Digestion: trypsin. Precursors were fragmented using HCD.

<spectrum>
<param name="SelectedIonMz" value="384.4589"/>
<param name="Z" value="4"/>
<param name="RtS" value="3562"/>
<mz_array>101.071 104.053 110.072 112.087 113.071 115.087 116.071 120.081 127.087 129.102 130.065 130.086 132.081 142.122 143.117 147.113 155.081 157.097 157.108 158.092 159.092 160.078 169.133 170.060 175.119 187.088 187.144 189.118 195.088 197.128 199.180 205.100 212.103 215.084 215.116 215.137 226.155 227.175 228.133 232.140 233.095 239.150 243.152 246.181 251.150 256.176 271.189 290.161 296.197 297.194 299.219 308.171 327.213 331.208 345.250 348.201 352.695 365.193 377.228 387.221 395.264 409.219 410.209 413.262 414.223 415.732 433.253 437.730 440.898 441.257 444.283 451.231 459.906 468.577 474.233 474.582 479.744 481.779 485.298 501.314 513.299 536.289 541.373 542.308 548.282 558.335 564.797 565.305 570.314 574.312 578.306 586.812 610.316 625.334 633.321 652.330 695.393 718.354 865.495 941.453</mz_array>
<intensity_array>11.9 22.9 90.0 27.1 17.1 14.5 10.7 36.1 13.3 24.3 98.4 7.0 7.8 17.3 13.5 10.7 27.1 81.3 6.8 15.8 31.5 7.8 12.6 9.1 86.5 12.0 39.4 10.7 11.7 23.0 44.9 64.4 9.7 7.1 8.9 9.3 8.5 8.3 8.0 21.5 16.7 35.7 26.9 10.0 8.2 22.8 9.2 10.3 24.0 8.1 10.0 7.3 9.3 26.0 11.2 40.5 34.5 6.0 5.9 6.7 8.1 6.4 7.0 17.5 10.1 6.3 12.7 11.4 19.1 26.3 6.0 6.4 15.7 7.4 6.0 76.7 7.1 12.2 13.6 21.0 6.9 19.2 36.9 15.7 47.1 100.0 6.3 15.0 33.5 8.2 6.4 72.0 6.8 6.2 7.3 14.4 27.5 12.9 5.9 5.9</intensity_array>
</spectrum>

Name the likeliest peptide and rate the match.
ITMTIRDRPFER (near certain, 99%)

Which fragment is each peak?
104.053 is immonium M | 112.087 is immonium R-NH3 | 120.081 is immonium F | 157.108 is y1-H2O | 158.092 is y1-NH3 | 175.119 is y1 | 187.144 is a2 | 197.128 is b2-H2O | 215.137 is b2 | 352.695 is y5(2+) | 410.209 is y6(2+) | 440.898 is y10(3+) | 451.231 is y3 | 474.582 is y11(3+) | 479.744 is y7-NH3(2+) | 536.289 is y8-NH3(2+) | 548.282 is y4 | 586.812 is y9-NH3(2+) | 652.330 is y10-NH3(2+)
Probable co-eluting peptide: VRAWGPGLHGGIVGR/4 at m/z 383.72, with 232.140 is y2 | 256.176 is b2 | 327.213 is b3 | 331.208 is y3 | 501.314 is y5 | 558.335 is y6 | 570.314 is b5 | 695.393 is y7 | 865.495 is y9